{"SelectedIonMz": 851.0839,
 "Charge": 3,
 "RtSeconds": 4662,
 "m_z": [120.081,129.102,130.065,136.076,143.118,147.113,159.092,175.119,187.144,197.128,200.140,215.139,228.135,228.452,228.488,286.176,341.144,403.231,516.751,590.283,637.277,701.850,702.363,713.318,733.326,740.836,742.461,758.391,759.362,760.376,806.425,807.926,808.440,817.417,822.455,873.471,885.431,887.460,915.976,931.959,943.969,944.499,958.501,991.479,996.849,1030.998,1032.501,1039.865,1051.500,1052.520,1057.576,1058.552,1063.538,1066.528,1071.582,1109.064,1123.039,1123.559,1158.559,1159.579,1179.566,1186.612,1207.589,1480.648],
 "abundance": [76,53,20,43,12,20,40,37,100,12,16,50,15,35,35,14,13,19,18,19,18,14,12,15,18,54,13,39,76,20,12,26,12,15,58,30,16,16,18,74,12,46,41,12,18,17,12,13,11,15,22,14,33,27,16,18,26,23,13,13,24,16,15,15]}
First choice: HSREFLDFFWDIAKPEQETR 0.99
Modified residues: none
Formula: C117H167N31O34
Theoretical neutral mass: 2550.2292 Da
Precursor error: +0.3 ppm
Intensity explained: 31%
Protein: Myb-binding protein 1A (MYBBP1A, Q9BQG0)
Taxon: Homo sapiens
Neutral mass: 2550.230 Da
Order not fixed by the main ion series: S2-D7, P15-T19
Interpreted peaks:
imm(F) 120.081
imm(W) 159.092
y1 175.119
b8 2+ 516.751
b9 2+ 590.283
b11 2+ 740.836
y6 759.362
y12 2+ 760.376
b7 885.431
y7 887.460
y8 958.501
b8 1032.501
y9 1071.582
b9 1179.566
y10 1186.612
y19 2+ 1207.589
b11 1480.648

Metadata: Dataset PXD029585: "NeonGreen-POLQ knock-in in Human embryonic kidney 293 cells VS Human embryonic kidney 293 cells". The origin of the sample is Homo sapiens. Experimental condition: strain: HEK-293T; material: nuclear extract; extract: mNeonGreen-Trap immunoprecipitation. Protease for the digest: trypsin. Setup: Orbitrap Exploris 480, HCD.